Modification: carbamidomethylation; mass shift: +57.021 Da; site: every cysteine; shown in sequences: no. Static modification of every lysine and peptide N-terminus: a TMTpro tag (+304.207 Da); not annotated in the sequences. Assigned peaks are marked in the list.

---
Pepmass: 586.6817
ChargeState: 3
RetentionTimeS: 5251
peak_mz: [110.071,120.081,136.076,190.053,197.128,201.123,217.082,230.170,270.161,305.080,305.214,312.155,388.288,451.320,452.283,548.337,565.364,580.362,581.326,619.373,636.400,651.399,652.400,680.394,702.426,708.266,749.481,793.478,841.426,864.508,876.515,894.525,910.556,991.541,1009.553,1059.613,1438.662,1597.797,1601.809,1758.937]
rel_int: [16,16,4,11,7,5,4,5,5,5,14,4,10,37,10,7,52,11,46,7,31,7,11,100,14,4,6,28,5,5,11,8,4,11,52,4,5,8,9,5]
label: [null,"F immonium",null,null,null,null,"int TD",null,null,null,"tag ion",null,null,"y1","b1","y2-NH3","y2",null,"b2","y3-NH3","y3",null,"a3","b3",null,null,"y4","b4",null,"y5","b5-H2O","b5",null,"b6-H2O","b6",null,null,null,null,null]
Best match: FEVLTDLANK
Match confidence: very strong, 99%
PTMs: only the fixed ones; Explained intensity: 76%; Bonds covered: 9 of 9; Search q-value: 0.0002; Source protein: Protein phosphatase 1L (Ppm1l, A6J5N2); Residues: 109-118; Organism: Rattus norvegicus; Observed mass: 1757.023 Da; Order taken from the database: none

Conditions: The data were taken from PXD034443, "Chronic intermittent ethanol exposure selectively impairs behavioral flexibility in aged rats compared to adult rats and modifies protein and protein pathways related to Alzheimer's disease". The sample is from Rattus norvegicus. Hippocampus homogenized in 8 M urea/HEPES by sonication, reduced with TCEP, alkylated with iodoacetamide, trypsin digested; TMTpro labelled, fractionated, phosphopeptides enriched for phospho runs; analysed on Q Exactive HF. The sample: material: hippocampus; time: aged (70 weeks old at start); tmt mix: ethanol gavage and water gavage rats; fraction: 11. The protease here was trypsin. Spectra from Q Exactive HF.